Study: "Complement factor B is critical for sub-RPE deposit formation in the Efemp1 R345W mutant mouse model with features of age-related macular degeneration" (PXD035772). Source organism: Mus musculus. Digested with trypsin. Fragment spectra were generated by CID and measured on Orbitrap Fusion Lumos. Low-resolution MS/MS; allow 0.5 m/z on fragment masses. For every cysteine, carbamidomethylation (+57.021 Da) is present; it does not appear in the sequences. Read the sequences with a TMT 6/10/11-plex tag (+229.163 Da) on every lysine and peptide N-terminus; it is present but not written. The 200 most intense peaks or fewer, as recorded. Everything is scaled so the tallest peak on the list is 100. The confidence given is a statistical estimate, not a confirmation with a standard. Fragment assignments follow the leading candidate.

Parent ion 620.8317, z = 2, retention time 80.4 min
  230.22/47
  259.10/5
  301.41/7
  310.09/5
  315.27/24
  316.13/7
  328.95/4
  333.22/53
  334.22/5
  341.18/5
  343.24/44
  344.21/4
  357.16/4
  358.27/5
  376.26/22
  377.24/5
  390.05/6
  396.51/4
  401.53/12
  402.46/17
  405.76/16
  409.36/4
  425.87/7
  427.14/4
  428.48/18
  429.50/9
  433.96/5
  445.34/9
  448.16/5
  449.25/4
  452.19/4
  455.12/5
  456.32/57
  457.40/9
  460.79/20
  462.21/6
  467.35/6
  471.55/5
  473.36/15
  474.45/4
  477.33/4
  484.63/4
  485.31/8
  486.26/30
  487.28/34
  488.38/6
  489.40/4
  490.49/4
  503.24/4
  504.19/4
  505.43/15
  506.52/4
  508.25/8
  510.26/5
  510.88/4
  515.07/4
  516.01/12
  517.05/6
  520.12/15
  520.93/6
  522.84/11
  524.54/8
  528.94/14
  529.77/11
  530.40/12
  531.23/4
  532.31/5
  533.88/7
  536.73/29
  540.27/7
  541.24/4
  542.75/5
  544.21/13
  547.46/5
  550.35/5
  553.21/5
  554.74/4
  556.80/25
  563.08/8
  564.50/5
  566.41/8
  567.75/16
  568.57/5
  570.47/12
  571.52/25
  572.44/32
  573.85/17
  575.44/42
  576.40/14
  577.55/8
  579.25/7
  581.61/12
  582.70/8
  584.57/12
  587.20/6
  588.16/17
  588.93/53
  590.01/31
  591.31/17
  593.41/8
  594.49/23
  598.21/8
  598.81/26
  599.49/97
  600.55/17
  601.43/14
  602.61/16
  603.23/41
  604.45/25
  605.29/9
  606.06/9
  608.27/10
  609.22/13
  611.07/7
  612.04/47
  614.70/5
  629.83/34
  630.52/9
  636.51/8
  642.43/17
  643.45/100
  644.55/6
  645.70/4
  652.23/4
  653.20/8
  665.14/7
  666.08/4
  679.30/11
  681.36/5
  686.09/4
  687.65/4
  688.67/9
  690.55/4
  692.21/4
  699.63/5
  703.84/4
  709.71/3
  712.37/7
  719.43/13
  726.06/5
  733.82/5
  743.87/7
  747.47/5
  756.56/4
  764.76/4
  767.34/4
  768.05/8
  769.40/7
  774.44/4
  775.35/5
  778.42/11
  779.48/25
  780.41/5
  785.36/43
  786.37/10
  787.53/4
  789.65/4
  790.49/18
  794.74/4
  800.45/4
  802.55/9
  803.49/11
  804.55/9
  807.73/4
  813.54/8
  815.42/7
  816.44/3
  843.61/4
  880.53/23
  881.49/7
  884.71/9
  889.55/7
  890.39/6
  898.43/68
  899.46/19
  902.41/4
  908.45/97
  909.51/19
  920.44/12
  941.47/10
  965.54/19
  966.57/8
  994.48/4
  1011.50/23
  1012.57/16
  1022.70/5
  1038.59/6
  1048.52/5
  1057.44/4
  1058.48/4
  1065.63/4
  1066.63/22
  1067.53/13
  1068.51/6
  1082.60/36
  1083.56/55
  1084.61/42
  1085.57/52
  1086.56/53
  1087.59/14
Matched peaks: y3 +GTR = 333.22, y4 +E = 462.21, y6 +YC = 785.36, y7 +L = 898.43, b1 +L = 343.24, b2 +L = 456.32, b4 +YC = 779.48, b5 +E = 908.45, b6 +G = 965.54, b7 +T = 1066.63, y2-NH3 = 259.10, y6-H2O = 767.34, b7-H2O = 1048.52, a1 = 315.27, a3 = 591.31, prec-H2O 2+ = 612.04, b2 13C = 457.40, b4 13C = 780.41, y6 13C = 786.37, y7 13C = 899.46, b5 13C = 909.51, b6 13C = 966.57, b7 13C = 1067.53
Interpretation: LLYCEGTR
Conf.: 0.99
PTMs: only the fixed ones | Monoisotopic mass: 1239.6484 Da | Error: +0.3 ppm | Share of listed intensity explained: 22% | Backbone bonds with an ion: 6 of 7 | From protein: 1-acyl-sn-glycerol-3-phosphate acyltransferase gamma (Agpat3, Q9D517) | Protein positions: 172-179 | Species: Mus musculus | Measured neutral mass: 1239.649 Da | Termini: one end was not made by the enzyme | Stretches of unproven order: Y3-C4